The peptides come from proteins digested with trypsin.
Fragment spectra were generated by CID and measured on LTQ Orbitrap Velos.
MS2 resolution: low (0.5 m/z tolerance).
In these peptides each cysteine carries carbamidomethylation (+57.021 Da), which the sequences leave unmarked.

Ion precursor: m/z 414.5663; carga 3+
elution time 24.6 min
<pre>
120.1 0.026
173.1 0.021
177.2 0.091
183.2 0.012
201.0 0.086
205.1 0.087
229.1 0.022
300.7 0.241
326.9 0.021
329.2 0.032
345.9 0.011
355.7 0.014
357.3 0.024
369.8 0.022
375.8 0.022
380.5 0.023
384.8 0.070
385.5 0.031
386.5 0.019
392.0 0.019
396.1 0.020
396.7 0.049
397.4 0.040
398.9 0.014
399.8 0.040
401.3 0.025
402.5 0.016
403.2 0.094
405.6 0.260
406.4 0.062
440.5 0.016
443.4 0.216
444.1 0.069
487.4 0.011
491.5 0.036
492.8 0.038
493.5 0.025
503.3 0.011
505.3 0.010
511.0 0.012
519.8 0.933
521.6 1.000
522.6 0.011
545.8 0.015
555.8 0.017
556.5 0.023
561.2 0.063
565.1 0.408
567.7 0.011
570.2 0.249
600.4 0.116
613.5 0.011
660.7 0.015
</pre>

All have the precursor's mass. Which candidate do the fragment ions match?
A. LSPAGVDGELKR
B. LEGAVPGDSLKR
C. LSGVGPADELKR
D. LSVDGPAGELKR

Option C, LSGVGPADELKR. b and y ions matched to peaks: 3 for A, 4 for B, 8 for C and 4 for D.

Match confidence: confident
Marked peaks:
* 521.6 = y10^2+
* 565.1 = y11^2+
* 443.4 = y8^2+
* 201.0 = b2
* 492.8 = y9^2+
* 357.3 = b4
* 173.1 = a2